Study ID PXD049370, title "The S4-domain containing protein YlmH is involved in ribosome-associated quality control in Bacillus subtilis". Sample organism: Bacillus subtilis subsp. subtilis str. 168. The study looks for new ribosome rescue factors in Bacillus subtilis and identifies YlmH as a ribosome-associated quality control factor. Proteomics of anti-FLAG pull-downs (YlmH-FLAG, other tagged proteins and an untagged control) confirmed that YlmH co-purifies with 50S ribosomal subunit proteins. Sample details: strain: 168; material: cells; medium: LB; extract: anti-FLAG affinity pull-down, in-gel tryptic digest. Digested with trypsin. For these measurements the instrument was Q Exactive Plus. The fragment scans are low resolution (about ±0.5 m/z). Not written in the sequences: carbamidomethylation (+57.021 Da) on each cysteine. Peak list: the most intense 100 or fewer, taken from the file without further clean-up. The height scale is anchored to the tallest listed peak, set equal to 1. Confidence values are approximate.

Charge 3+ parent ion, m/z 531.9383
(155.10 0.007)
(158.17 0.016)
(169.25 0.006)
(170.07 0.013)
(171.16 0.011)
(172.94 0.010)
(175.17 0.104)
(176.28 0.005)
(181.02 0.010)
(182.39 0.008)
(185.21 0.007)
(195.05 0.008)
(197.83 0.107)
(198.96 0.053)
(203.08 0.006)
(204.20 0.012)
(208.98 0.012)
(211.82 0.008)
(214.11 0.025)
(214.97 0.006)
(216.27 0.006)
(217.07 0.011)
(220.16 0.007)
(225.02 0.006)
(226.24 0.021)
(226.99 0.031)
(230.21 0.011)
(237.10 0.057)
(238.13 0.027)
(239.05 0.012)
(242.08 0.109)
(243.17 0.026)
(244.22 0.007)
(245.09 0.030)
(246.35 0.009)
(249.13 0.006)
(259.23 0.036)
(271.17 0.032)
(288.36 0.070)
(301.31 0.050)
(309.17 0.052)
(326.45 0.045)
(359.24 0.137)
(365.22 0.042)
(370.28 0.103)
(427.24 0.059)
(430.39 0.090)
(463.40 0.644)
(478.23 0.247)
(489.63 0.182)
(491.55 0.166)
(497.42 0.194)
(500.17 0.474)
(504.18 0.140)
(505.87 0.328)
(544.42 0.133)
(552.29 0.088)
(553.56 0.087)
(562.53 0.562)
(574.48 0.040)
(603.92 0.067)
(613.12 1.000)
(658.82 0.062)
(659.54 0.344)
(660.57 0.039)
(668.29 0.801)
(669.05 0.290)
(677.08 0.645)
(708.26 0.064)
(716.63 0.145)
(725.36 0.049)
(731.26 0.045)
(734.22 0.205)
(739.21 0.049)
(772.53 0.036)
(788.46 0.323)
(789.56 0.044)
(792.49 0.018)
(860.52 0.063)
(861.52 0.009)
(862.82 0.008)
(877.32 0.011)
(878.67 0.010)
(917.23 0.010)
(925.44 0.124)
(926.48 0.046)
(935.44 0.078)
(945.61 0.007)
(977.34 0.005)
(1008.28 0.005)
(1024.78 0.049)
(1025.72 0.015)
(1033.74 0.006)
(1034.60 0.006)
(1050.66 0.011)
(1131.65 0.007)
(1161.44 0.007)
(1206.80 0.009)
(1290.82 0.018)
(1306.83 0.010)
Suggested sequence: [Delta:H(2)C(2)]-TNQTVVHEDNAAIR, likely, 80% / something unlisted, unlikely, 20%
Precursor neutral mass: 1592.793 Da
Assigned peaks: y1+ = 175.17 | y2+ = 288.36 | y3+ = 359.24 | y4+ = 430.39 | y5+ = 544.42 | y6+ = 659.54 | y7+ = 788.46 | y8+ = 925.44 | y8++ = 463.40 | y10++ = 562.53 | y11++ = 613.12 | y12++ = 677.08 | y13++ = 734.22 | y13+++ = 489.63 | b2+ = 242.08 | b3+ = 370.28 | b8+ = 935.44 | y2-NH3+ = 271.17 | y11-H2O++ = 603.92 | b5-H2O+ = 552.29 | a2+ = 214.11 | y9-H2O++ or y9-NH3++ = 504.18 | y6+ iso1 = 660.57 | y7+ iso1 = 789.56 | y8+ iso1 = 926.48